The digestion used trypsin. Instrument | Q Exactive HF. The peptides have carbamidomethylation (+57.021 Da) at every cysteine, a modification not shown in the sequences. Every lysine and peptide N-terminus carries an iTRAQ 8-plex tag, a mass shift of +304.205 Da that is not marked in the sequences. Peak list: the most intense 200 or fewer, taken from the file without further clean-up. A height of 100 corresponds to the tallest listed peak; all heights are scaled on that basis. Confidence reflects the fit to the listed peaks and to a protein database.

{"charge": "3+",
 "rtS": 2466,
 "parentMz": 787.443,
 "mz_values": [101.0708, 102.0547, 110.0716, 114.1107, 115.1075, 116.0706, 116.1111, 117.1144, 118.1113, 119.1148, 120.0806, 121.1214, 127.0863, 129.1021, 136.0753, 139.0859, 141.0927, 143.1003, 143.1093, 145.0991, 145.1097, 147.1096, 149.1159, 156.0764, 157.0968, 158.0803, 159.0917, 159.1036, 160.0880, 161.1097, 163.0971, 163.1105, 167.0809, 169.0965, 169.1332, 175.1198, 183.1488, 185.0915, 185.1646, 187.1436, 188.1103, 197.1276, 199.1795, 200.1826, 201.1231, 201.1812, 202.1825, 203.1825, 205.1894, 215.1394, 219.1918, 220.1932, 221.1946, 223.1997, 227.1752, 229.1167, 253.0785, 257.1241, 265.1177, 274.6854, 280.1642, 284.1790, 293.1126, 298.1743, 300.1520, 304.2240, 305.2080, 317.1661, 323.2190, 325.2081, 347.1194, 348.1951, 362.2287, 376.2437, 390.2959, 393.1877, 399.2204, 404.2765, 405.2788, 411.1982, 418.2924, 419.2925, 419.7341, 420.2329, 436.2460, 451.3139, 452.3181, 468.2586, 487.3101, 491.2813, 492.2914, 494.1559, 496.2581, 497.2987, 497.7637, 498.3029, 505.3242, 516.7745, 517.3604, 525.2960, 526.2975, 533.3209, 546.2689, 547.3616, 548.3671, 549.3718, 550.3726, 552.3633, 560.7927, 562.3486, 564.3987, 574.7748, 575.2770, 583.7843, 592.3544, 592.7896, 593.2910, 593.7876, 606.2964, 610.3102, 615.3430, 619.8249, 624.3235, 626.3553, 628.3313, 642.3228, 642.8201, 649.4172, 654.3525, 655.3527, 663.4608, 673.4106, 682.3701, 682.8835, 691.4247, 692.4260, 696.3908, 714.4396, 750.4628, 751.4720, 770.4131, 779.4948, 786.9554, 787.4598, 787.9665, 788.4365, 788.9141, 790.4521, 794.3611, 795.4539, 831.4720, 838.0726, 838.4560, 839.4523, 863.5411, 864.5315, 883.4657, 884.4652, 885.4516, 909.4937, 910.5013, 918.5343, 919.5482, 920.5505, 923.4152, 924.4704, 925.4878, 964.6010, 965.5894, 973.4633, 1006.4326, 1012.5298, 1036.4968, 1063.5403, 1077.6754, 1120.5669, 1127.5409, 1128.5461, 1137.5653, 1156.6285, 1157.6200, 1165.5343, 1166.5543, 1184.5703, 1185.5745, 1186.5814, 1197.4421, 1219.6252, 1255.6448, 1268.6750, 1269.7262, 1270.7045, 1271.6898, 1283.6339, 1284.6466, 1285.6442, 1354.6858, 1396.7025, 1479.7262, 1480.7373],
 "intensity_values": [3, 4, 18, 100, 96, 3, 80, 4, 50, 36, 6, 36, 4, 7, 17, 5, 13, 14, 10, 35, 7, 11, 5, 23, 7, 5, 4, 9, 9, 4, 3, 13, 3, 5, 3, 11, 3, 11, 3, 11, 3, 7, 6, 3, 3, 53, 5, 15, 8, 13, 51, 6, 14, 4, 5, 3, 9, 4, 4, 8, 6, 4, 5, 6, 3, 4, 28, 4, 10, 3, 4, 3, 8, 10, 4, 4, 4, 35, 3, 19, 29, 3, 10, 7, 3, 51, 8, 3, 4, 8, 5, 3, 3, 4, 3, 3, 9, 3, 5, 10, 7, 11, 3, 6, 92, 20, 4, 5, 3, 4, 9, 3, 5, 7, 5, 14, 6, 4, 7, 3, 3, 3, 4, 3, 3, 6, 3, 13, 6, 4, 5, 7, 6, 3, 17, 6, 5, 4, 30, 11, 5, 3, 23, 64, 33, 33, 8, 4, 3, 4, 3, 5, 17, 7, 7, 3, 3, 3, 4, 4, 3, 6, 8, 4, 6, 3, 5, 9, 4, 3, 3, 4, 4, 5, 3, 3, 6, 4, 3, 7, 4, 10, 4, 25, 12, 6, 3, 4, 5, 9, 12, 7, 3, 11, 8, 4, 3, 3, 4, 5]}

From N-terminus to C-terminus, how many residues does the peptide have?
Number of residues: 17.

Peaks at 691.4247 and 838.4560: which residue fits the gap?
Between the peaks lies a gap of 147.0313, matching methionine (M) with oxidation, for which the residue mass is 147.0354.

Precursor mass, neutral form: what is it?
The m/z less the proton mass (1.00728), all multiplied by 3, is 2359.307 Da.

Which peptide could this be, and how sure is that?
VTSVM(ox)SSDGVLTITTPK [near certain, 99%]

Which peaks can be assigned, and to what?
ion	m/z
tag reporter	114.1107
tag reporter	115.1075
y(2)	548.3671
tag reporter	116.1111
y(1)	451.3139
tag reporter	118.1113
tag reporter	119.1148
tag reporter	121.1214
b(1)	404.2765
y(4)	750.4628
whole tag	305.2080
b(9)	1184.5703
y(2)+i	549.3718
b(5)	838.4560
b(4)	691.4247
y(3)	649.4172
b(9)+i	1185.5745
b(10)	1283.6339
y(4)+i	751.4720
y(6)	964.6010
b(2)	505.3242
y(2)(2+)	274.6854
y(1)+i	452.3181
b(10)+i	1284.6466
b(5)+i	839.4523
y(5)	863.5411
b(4)-H2O	673.4106
b(8)	1127.5409
b(9)+2i	1186.5814
b(4)+i	692.4260
a(10)	1255.6448
b(6)	925.4878
b(3)	592.3544
tag reporter	117.1144
internal SSDG	347.1194
b(9)-H2O	1166.5543
b(8)+i	1128.5461
b(7)	1012.5298
b(10)+2i	1285.6442
y(2)+2i	550.3726
b(2)-H2O	487.3101
b(11)	1396.7025
y(3)(2+)	325.2081
b(1)+i	405.2788
internal TTP	300.1520
y(7)	1077.6754
b(9)-CH4SO	1120.5669

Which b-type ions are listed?
b1, b2, b3, b4, b5, b6, b7, b8, b9, b10 and b11.

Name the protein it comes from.
SHSP domain-containing protein (C7M84_019848, A0A3R7NMZ6), residues 331 to 347.

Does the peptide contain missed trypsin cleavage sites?
None present.